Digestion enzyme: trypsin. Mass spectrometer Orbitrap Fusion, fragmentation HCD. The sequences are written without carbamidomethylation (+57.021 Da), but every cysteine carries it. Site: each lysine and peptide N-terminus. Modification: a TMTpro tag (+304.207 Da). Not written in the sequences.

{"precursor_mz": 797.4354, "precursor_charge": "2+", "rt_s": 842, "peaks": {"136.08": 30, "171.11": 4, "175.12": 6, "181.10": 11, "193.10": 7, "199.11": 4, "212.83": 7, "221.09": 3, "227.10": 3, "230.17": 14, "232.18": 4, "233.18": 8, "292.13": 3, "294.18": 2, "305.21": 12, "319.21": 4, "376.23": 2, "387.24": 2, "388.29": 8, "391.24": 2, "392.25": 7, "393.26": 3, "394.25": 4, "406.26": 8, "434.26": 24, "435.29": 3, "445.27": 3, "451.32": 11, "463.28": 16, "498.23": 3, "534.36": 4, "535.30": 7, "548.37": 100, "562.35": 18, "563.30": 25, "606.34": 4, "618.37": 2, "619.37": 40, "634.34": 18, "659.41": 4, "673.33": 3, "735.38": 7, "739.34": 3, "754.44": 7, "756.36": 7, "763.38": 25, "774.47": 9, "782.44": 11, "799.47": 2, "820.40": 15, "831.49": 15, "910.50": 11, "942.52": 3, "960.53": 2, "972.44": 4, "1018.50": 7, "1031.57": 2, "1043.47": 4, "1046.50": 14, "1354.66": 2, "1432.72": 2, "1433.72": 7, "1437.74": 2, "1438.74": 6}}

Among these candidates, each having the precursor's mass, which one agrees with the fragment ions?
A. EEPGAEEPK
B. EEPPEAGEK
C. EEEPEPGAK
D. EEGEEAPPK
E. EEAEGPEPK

EEAEGPEPK, candidate E.

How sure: 99%
Peak annotations: 451.32 (y1); 548.37 (y2); 774.47 (y4); 831.49 (y5); 960.53 (y6); 1031.57 (y7); 434.26 (b1); 563.30 (b2); 634.34 (b3); 763.38 (b4); 820.40 (b5); 1046.50 (b7); 659.41 (y3-18); 942.52 (y6-18); 406.26 (a1); 535.30 (a2); 606.34 (a3); 735.38 (a4); 1018.50 (a7); 199.11 (int. PE-28); 227.10 (int. PE); 305.21 (cleaved tag)